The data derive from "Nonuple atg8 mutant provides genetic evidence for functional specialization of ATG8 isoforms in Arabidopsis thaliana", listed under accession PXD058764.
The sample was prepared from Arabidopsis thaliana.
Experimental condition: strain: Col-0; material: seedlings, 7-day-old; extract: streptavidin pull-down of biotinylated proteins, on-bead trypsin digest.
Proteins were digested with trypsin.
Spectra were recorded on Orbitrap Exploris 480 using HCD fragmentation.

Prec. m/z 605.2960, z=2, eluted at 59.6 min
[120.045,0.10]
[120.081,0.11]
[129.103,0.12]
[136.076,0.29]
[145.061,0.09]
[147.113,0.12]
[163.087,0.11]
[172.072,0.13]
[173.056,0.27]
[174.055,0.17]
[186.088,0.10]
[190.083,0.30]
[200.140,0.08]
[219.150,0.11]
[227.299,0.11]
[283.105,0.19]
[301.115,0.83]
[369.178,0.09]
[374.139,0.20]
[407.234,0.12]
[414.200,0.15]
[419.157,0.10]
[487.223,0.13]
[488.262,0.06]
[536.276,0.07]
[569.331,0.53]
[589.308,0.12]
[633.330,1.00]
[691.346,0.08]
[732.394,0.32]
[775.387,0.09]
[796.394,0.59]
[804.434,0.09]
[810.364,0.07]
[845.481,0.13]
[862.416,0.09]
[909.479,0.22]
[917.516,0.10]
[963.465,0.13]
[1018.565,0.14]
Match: DGQLYPEM[Oxidation]IK (99%)
Modified residues: oxidation on M8 | Molecular formula: C53H84N12O18S | Theoretical neutral mass: 1208.5747 Da | Share of listed intensity explained: 69% | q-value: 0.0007 | Protein: Oil body-associated protein 1A (OBAP1A, Q9ZVY7) | Protein positions: 174-183 | Organism: Arabidopsis thaliana | Neutral mass: 1208.577 Da | Order taken from the database: D1-G2, M8-I9
Interpreted peaks:
[120.045,0.10] unassigned
[120.081,0.11] unassigned
[129.103,0.12] y1-H2O
[136.076,0.29] immonium Y
[145.061,0.09] a2
[147.113,0.12] y1
[163.087,0.11] unassigned
[172.072,0.13] unassigned
[173.056,0.27] b2
[174.055,0.17] unassigned
[186.088,0.10] internal GQ
[190.083,0.30] unassigned
[200.140,0.08] unassigned
[219.150,0.11] unassigned
[227.299,0.11] unassigned
[283.105,0.19] b3-H2O
[301.115,0.83] b3
[369.178,0.09] unassigned
[374.139,0.20] internal PEM[Oxidation]
[407.234,0.12] y3
[414.200,0.15] b4
[419.157,0.10] unassigned
[487.223,0.13] internal PEM[Oxidation]I
[488.262,0.06] unassigned
[536.276,0.07] y4
[569.331,0.53] y5-CH4SO
[589.308,0.12] unassigned
[633.330,1.00] y5
[691.346,0.08] unassigned
[732.394,0.32] y6-CH4SO
[775.387,0.09] unassigned
[796.394,0.59] y6
[804.434,0.09] unassigned
[810.364,0.07] unassigned
[845.481,0.13] y7-CH4SO
[862.416,0.09] unassigned
[909.479,0.22] y7
[917.516,0.10] unassigned
[963.465,0.13] unassigned
[1018.565,0.14] unassigned